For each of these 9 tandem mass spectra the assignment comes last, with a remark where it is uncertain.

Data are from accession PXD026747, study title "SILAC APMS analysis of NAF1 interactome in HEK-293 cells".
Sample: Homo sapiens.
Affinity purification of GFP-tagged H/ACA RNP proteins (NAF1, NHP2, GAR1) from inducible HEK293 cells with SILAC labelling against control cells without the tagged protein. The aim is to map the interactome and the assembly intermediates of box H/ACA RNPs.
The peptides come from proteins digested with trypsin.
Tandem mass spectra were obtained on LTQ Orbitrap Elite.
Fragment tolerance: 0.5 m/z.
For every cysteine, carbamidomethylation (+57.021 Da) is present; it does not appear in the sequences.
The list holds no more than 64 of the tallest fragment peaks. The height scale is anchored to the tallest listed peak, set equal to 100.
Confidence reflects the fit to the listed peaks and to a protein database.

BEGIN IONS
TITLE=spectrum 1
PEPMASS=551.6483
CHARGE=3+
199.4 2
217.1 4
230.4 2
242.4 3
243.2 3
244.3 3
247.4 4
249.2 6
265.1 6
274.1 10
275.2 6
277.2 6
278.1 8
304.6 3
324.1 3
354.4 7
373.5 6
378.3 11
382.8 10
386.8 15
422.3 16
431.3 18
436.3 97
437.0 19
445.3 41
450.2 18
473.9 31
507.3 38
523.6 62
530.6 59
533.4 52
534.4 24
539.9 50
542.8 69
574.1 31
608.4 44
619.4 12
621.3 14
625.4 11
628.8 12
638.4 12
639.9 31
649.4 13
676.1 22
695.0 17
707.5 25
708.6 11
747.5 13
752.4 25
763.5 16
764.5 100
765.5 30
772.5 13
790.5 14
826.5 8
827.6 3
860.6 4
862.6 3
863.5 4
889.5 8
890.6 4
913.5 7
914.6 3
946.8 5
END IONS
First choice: K[+4.0251]EPSSLGSVGVTEINK[+4.0251]
Confidence: 99%
Modified residues: a SILAC label on K1 and a SILAC label on K16
Assignments: 764.5 y7 | 436.3 b9-H2O²⁺ | 523.6 b11²⁺ | 533.4 b5 | 608.4 y5 | 445.3 b9²⁺ | 507.3 y4 | 473.9 b10²⁺ | 574.1 b12²⁺ | 765.5 y7 13C | 707.5 y6 | 534.4 b5 13C | 695.0 b14²⁺ | 386.8 b8-H2O²⁺ | 790.5 b8 | 772.5 b8-H2O | 747.5 y7-NH3 | 638.4 b13²⁺ | 708.6 y6 13C | 378.3 y3 | 382.8 y7²⁺ | 889.5 b9 | 354.4 y6²⁺ | 265.1 y2 | 890.6 b9 13C | 863.5 y8

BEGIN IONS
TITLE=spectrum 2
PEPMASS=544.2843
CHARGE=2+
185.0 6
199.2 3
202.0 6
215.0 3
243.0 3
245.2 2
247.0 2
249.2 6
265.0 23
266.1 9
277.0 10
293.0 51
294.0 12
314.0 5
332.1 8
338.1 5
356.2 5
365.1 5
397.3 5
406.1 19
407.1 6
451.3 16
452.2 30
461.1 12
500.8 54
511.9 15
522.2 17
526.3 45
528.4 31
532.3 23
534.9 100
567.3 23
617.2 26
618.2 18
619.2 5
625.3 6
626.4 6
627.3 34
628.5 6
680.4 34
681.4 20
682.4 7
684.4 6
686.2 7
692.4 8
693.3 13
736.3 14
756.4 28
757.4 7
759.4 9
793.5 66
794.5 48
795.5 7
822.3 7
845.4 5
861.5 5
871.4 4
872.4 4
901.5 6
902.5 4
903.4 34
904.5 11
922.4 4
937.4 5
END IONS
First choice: SPFEVYVDK[+4.0251]
Confidence: 99%
Modified residues: a SILAC label on K9
Assignments: 534.9 precursor-H2O²⁺ | 500.8 y8²⁺ | 627.3 y5 | 903.4 y7 | 528.4 y4 | 452.2 y7²⁺ | 756.4 y6 | 532.3 a5 | 461.1 b4 | 904.5 y7 13C | 332.1 b3 | 822.3 b7 | 757.4 y6 13C | 249.2 y2-NH3 | 628.5 y5 13C | 185.0 b2 | 937.4 b8 | 365.1 y3

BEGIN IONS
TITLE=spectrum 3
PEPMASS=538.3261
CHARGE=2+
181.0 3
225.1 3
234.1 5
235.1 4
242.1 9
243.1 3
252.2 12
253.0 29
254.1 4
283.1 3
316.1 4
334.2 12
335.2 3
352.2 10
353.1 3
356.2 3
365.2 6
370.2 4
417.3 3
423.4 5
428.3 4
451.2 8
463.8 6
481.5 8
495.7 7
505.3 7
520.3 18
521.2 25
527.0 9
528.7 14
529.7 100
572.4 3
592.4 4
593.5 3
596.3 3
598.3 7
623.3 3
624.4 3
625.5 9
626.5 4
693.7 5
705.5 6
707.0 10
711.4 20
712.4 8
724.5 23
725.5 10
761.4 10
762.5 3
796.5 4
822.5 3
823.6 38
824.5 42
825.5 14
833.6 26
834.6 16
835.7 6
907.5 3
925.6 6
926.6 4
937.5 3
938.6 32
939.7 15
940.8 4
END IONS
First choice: HDVVFLITK[+4.0251]
Confidence: 99%
Modified residues: a SILAC label on K9
Assignments: 529.7 precursor-H2O²⁺ | 824.5 b7 | 823.6 y7 | 938.6 y8 | 253.0 b2 | 724.5 y6 | 711.4 b6 | 939.7 y8 13C | 825.5 b7 13C | 252.2 y2 | 334.2 b3-H2O | 725.5 y6 13C | 352.2 b3 | 625.5 y5 | 451.2 b4 | 712.4 b6 13C | 598.3 b5 | 365.2 y3 | 925.6 b8 | 796.5 a7 | 626.5 y5 13C | 926.6 b8 13C | 225.1 a2 | 353.1 b3 13C | 907.5 b8-H2O

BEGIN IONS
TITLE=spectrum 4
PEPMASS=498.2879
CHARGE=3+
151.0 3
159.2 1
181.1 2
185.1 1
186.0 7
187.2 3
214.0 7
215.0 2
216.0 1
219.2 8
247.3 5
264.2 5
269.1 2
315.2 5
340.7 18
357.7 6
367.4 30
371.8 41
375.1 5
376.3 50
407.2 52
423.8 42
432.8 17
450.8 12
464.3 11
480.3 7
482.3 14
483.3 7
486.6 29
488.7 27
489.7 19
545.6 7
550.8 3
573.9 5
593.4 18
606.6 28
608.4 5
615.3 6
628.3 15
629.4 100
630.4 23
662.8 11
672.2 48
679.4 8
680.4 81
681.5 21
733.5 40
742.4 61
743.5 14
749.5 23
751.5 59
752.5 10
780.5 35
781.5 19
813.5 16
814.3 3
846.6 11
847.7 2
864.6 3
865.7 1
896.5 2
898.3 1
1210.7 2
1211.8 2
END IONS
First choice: K[+4.0251]YDAFLASESLIK[+4.0251]
Confidence: 99%
Modified residues: a SILAC label on K1 and a SILAC label on K13
Assignments: 629.4 b5 | 680.4 y6 | 742.4 b6 | 751.5 y7 | 407.2 b7²⁺ | 376.3 y7²⁺ | 672.2 b12²⁺ | 423.8 y8-H2O²⁺ | 371.8 b6²⁺ | 367.4 y7-H2O²⁺ | 630.4 b5 13C | 681.5 y6 13C | 593.4 y5 | 340.7 y6²⁺ | 432.8 y8²⁺ | 813.5 b7 | 482.3 b4 | 743.5 b6 13C | 450.8 b8²⁺ | 662.8 b12-H2O²⁺ | 846.6 y8-H2O | 464.3 y4 | 752.5 y7 13C | 615.3 b11²⁺ | 247.3 y2-NH3 | 264.2 y2 | 315.2 b5²⁺ | 864.6 y8 | 814.3 b7 13C | 151.0 y1 | 847.7 y8-H2O 13C | 865.7 y8 13C

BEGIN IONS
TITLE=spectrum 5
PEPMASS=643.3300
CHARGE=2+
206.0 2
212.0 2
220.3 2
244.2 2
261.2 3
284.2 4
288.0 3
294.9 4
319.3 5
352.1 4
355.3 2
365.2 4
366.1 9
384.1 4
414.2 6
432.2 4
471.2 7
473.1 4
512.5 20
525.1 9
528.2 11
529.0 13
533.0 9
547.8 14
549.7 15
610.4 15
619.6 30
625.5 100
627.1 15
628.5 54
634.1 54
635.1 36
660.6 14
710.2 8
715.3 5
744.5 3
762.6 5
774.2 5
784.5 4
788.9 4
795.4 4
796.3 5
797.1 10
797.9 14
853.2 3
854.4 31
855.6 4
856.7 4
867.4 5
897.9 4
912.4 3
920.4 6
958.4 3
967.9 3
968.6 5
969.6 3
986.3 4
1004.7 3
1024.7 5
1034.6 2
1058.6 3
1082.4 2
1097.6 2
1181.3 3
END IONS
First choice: SSSGLGSSGSLSQK[+4.0251]
Confidence: 65%
Other contenders: anything else (35%)
Assignments: 634.1 precursor-H2O²⁺ | 854.4 y9 | 512.5 y11²⁺ | 797.1 y8 | 366.1 y3 | 710.2 y7 | 471.2 b6-H2O | 414.2 b5-H2O | 920.4 b11 | 1024.7 y11 | 432.2 b5 | 261.2 y2-H2O

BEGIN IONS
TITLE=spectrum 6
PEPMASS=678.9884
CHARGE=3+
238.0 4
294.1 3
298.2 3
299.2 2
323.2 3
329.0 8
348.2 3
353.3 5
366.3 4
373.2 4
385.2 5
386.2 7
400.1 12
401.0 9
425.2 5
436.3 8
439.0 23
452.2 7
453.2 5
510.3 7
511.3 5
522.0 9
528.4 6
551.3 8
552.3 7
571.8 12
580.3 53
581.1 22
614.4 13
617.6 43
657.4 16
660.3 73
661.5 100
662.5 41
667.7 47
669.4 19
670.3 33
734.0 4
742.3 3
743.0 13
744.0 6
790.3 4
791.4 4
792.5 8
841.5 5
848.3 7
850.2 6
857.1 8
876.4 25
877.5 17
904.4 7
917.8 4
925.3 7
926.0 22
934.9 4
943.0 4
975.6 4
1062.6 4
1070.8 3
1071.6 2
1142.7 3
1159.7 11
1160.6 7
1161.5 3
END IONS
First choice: GQHEVHGMPSANTHNTWK[+4.0251]
Confidence: 99%
Modified residues: a SILAC label on K18
Assignments: 660.3 y17³⁺ | 580.3 y10²⁺ | 617.6 y16³⁺ | 670.3 b6-H2O | 876.4 b8 | 439.0 b8²⁺ | 877.5 b8 13C | 743.0 y13²⁺ | 614.4 b12-H2O²⁺ | 1159.7 y10 | 522.0 b10-H2O²⁺ | 857.1 y15²⁺ | 792.5 y14²⁺ | 551.3 b5 | 1160.6 y10 13C | 452.2 b4 | 904.4 y7 | 850.2 b16²⁺ | 943.0 b17²⁺ | 975.6 y8 | 1062.6 y9 | 323.2 b3 | 742.3 b14²⁺

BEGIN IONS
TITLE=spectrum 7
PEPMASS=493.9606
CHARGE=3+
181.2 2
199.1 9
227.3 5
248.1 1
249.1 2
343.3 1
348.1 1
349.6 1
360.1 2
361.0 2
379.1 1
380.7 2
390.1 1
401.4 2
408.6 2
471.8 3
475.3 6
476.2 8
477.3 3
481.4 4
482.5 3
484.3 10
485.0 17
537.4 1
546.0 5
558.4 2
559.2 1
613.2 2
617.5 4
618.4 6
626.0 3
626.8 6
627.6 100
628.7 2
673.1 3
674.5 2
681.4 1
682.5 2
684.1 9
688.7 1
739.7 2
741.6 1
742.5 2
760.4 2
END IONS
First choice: IIYIVHDEVK[+4.0251]DK[+4.0251]
Confidence: 98%
Modified residues: a SILAC label on K10 and a SILAC label on K12
Assignments: 627.6 y10²⁺ | 684.1 y11²⁺ | 227.3 b2 | 546.0 y9²⁺ | 739.7 b6

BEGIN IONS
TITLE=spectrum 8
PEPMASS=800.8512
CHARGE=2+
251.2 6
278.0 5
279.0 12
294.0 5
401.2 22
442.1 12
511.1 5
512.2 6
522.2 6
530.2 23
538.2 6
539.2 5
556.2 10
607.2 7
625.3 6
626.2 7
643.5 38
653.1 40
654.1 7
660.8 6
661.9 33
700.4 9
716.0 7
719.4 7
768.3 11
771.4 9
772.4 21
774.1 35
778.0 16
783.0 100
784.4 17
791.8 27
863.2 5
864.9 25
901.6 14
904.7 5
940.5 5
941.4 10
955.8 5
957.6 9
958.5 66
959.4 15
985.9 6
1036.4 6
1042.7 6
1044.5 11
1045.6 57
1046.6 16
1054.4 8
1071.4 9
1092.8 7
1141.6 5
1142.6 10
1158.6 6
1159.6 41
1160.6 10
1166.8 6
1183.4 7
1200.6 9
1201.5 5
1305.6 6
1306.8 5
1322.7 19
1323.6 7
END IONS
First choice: YDYNSGEELESYK[+4.0251]
Confidence: 99%
Modified residues: a SILAC label on K13
Assignments: 958.5 y8 | 1045.6 y9 | 1159.6 y10 | 653.1 y11-H2O²⁺ | 643.5 y5 | 661.9 y11²⁺ | 791.8 precursor-H2O²⁺ | 530.2 y4 | 401.2 y3 | 772.4 y6 | 1322.7 y11 | 1046.6 y9 13C | 959.4 y8 13C | 901.6 y7 | 442.1 b3 | 279.0 b2 | 556.2 b4 | 941.4 b8-NH3 | 1160.6 y10 13C | 1142.6 y10-NH3 | 1071.4 b9 | 1200.6 b10 | 700.4 b6 | 1054.4 b9-NH3 | 719.4 y12²⁺ | 626.2 b5-NH3 | 1323.6 y11 13C | 1183.4 b10-NH3 | 512.2 y4-H2O | 538.2 b4-H2O | 251.2 a2 | 625.3 b5-H2O | 1305.6 y11-NH3 | 1201.5 b10 13C | 1141.6 y10-H2O | 1306.8 y11-NH3 13C

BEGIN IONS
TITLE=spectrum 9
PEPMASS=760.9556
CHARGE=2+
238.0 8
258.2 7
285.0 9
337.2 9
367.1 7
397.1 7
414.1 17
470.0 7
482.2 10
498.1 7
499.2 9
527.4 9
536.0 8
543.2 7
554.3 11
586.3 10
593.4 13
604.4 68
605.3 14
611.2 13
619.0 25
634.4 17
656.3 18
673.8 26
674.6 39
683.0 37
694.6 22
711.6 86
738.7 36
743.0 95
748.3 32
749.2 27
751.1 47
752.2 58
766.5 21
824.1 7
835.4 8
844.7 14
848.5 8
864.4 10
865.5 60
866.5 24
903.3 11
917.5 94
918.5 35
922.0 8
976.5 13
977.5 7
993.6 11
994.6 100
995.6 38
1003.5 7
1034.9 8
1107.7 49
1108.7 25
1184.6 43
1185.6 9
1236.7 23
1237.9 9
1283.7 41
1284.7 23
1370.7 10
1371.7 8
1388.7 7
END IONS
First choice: VGQEIEVR[+6.0201]PGIVSK[+4.0251]
Confidence: 99%
Modified residues: a heavy SILAC label on R8 and a SILAC label on K14
Assignments: 994.6 y9 | 917.5 b8 | 711.6 y13²⁺ | 604.4 y6 | 865.5 y8 | 752.2 precursor-H2O²⁺ | 1107.7 y10 | 1184.6 b11 | 1283.7 b12 | 995.6 y9 13C | 683.0 y12²⁺ | 918.5 b8 13C | 673.8 y12-H2O²⁺ | 619.0 y11²⁺ | 1108.7 y10 13C | 866.5 y8 13C | 1284.7 b12 13C | 1236.7 y11 | 766.5 y7 | 656.3 b6 | 414.1 b4 | 605.3 y6 13C | 976.5 y9-H2O | 554.3 y10²⁺ | 1370.7 b13 | 586.3 y6-H2O | 1237.9 y11 13C | 527.4 b5 | 499.2 a5 | 1185.6 b11 13C | 285.0 b3 | 337.2 y3 | 1371.7 b13 13C | 848.5 y8-NH3 | 238.0 y2 | 498.1 y9²⁺ | 397.1 b4-NH3